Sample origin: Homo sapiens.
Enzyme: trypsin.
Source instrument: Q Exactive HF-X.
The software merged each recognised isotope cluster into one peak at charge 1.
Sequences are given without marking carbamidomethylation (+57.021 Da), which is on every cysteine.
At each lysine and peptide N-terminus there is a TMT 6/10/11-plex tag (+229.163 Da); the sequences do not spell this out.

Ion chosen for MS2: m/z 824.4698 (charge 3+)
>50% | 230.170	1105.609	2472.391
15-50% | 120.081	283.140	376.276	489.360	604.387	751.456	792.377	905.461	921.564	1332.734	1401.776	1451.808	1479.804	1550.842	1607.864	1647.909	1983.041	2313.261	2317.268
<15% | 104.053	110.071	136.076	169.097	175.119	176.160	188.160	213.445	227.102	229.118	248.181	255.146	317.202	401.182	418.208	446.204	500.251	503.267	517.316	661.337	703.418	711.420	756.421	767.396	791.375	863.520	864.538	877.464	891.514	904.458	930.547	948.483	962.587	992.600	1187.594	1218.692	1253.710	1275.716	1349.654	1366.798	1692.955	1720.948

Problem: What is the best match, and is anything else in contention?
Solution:
- SGCKVDLGGFAGLFDLK (very strong)

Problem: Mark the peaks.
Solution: immonium F at 120.081 | internal-DL at 229.118 | tag ion at 230.170 | b1 at 317.202 | y1 at 376.276 | y2 at 489.360 | y3 at 604.387 | y4 at 751.456 | a4 at 863.520 | y5 at 864.538 | b4 at 891.514 | y6 at 921.564 | y7 at 992.600 | b6 at 1105.609 | b7 at 1218.692 | y10 at 1253.710 | b8 at 1275.716 | b9 at 1332.734 | y11 at 1366.798 | a10 at 1451.808 | b10 at 1479.804 | b11 at 1550.842 | b12 at 1607.864 | a13 at 1692.955 | b13 at 1720.948 | b15 at 1983.041

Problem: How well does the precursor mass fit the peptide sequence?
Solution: With a calculated m/z of 824.4694, the error comes to +0.5 ppm.

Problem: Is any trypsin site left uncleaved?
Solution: 1 (after K4).

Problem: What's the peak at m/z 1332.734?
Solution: The annotation at m/z 1332.734 is b9, which stands for the first 9 residues (SGCKVDLGG), charge 1+.

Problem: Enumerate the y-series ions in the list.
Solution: y1, y2, y3, y4, y5, y6, y7, y10 and y11.